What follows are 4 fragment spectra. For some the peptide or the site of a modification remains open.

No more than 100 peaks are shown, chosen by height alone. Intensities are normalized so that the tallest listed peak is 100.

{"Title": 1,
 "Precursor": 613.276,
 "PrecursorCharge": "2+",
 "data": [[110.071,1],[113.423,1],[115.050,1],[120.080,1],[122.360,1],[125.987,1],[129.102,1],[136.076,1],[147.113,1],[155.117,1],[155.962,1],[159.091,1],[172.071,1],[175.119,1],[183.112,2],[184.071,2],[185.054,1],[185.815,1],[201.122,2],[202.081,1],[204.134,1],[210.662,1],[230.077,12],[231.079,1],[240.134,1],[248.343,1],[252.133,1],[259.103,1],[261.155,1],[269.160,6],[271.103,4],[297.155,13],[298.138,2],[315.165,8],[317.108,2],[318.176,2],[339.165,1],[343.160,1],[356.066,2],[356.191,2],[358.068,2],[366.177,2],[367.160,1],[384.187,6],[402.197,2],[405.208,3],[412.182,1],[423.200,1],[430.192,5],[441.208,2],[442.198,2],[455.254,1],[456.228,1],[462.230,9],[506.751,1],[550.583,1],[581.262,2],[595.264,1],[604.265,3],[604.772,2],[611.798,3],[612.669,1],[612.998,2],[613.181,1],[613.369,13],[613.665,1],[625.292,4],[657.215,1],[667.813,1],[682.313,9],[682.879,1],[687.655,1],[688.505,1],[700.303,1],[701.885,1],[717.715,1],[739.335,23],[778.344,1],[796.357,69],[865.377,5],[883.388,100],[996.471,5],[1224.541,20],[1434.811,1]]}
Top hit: GGS[+27.9949]ISGGGYGSGGGK (50%); [+27.9949]-GGSISGGGYGSGGGK (35%); something unlisted (15%)
Species: Homo sapiens
Ion assignments for the first candidate:
m/z 883.388: y11+
m/z 796.357: y10+
m/z 739.335: y9+
m/z 230.077: b3+
m/z 682.313: y8+
m/z 462.230: y6+
m/z 315.165: a4+
m/z 865.377: y11-H2O+
m/z 996.471: y12+
m/z 430.192: b5+
m/z 625.292: y7+
m/z 405.208: y5+
m/z 604.265: parent-H2O++
m/z 318.176: y4+
m/z 201.122: internal-IS
m/z 402.197: a5+
m/z 183.112: internal-IS-H2O
m/z 604.772: parent-H2O++ isotope
m/z 442.198: y11++
m/z 261.155: y3+
m/z 343.160: b4+
m/z 204.134: y2+
m/z 129.102: y1-H2O+
m/z 778.344: y10-H2O+
m/z 136.076: immonium Y
m/z 412.182: b5-H2O+
m/z 115.050: b2+
m/z 147.113: y1+
m/z 202.081: a3+
m/z 231.079: b3+ isotope
m/z 259.103: internal-SGGG
m/z 172.071: internal-GGG

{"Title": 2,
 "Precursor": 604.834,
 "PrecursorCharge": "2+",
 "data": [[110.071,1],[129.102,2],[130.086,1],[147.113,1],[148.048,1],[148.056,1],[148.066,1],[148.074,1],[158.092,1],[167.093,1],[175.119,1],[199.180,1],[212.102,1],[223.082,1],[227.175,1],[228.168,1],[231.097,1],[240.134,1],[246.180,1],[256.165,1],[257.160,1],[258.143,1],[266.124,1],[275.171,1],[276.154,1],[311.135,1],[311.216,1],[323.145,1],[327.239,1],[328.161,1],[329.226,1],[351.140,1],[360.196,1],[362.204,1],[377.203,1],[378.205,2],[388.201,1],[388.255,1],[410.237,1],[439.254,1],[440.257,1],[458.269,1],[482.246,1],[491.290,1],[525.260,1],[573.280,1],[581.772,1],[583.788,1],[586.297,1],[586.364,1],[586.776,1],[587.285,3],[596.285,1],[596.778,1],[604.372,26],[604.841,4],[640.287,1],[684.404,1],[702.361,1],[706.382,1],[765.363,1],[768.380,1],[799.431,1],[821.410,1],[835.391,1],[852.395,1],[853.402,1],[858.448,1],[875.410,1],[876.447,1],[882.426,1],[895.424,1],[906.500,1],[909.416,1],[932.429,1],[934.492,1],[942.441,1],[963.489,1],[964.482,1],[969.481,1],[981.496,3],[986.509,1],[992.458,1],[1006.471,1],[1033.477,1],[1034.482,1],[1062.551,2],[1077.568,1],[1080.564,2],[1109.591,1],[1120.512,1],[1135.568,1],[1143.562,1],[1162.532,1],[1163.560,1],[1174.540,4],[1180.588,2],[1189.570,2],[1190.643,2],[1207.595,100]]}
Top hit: VKVNKDDIQK with a sodium ion in place of a proton (+21.982 Da) (unlocalised) (40%); something unlisted (60%)
Ion assignments:
m/z 981.496: y8+
m/z 1062.551: b9+
m/z 129.102: y1-H2O+
m/z 1109.591: y9+
m/z 147.113: y1+
m/z 882.426: y7+
m/z 821.410: b7+
m/z 934.492: b8+
m/z 258.143: y2-NH3+
m/z 228.168: b2+
m/z 525.260: y4+
m/z 275.171: y2+
m/z 388.255: y3+
m/z 640.287: y5+
m/z 684.404: b6+
m/z 768.380: y6+
m/z 327.239: b3+
m/z 130.086: y1-NH3+
m/z 257.160: y2-H2O+
m/z 906.500: a8+
m/z 964.482: y8-NH3+
m/z 482.246: y8-H2O++
m/z 963.489: y8-H2O+

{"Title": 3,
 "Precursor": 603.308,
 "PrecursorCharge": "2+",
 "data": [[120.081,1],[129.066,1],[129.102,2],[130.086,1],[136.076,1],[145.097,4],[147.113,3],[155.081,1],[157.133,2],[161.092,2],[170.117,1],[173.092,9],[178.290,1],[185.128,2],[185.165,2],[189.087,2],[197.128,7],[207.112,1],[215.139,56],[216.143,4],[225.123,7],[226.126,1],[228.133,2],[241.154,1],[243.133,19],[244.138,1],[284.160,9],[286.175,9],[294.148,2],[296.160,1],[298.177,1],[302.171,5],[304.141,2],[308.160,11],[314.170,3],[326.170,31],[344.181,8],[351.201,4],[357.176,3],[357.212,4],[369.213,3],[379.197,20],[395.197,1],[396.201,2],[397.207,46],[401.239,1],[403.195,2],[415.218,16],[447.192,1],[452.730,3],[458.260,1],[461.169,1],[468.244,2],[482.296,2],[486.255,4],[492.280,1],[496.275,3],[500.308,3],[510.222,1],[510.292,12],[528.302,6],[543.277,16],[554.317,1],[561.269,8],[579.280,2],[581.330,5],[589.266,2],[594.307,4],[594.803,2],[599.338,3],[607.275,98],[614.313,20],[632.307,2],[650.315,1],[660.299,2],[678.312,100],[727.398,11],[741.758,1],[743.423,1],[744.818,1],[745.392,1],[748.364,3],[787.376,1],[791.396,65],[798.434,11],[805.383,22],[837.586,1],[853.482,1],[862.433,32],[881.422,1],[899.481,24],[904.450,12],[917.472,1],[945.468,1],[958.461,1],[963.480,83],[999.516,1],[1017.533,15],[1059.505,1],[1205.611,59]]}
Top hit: EITALAPST[+27.9949]M[+15.9949]K (45%); EITALAPS[+27.9949]TM[+15.9949]K (45%)
Ion assignments for the first candidate:
m/z 678.312: y6+
m/z 607.275: y5+
m/z 963.480: y9+
m/z 791.396: y7+
m/z 1205.611: parent+
m/z 215.139: a2+
m/z 397.207: b4-H2O+
m/z 862.433: y8+
m/z 326.170: b3-H2O+
m/z 899.481: y9-CH4SO+
m/z 614.313: y6-CH4SO+
m/z 243.133: b2+
m/z 543.277: y5-CH4SO+
m/z 415.218: b4+
m/z 510.292: b5-H2O+
m/z 798.434: y8-CH4SO+
m/z 727.398: y7-CH4SO+
m/z 173.092: internal-TA
m/z 286.175: internal-ITA
m/z 344.181: b3+
m/z 225.123: b2-H2O+
m/z 528.302: b5+
m/z 581.330: b6-H2O+
m/z 594.307: parent-H2O++
m/z 216.143: a2+ isotope
m/z 145.097: internal-TA-CO
m/z 357.212: internal-TALA
m/z 369.213: internal-LAPS
m/z 599.338: b6+
m/z 500.308: a5+
m/z 147.113: y1+
m/z 129.102: y1-H2O+
m/z 185.128: internal-AL
m/z 396.201: y7++
m/z 304.141: y5++
m/z 660.299: y6-H2O+
m/z 157.133: internal-AL-CO
m/z 589.266: y5-H2O+
m/z 294.148: y2+
m/z 510.222: y4+
m/z 461.169: internal-PST[+27.9949]M[+15.9949]
m/z 244.138: b2+ isotope
m/z 155.081: internal-TA-H2O
m/z 945.468: y9-H2O+
m/z 130.086: y1-NH3+
m/z 226.126: b2-H2O+ isotope
m/z 1059.505: b10+

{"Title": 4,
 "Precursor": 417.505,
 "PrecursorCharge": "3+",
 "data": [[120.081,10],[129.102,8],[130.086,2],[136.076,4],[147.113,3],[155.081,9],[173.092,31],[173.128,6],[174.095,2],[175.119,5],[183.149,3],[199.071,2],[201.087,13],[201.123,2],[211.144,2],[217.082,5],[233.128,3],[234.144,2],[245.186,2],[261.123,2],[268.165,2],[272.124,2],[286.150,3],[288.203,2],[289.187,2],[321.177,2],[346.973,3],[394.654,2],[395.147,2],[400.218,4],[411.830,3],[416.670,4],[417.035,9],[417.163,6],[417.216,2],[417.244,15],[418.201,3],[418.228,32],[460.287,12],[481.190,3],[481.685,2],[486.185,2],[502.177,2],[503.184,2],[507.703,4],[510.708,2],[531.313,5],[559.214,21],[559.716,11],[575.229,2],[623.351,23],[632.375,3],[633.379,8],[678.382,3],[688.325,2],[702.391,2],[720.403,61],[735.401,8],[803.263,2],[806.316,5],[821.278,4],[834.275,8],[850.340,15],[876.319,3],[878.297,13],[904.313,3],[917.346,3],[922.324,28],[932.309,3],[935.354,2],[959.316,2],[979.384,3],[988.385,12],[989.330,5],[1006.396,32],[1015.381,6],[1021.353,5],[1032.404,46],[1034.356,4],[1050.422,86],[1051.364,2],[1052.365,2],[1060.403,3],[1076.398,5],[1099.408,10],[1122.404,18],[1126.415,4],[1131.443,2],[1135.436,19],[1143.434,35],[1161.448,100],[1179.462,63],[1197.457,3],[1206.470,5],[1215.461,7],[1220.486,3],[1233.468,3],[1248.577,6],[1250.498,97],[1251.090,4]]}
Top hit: unidentified

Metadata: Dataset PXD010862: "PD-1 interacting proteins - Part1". The specimen is from Mus musculus. The study identifies proteins interacting with the coinhibitory receptor PD-1 in primary mouse CD4+ effector T cells by affinity purification of endogenously Twin-Strep-tagged PD-1 followed by mass spectrometry. Cells from PD-1-OST knock-in mice and from wild-type control mice were left unstimulated or treated with pervanadate for 2, 5 or 15 min, in three independent biological replicates. Short-term expanded CD4+ T cells were lysed in n-dodecyl-β-maltoside buffer. Affinity purification was on Strep-Tactin beads with D-biotin elution, then tryptic digestion. Analysis was on an Orbitrap Fusion Lumos using DDA HCD for the spectral library and SWATH-MS for quantification. The digesting enzyme was trypsin. MS instrument: Orbitrap Fusion Lumos. Fragment peaks have been charge-reduced to 1+ wherever their charge could be determined.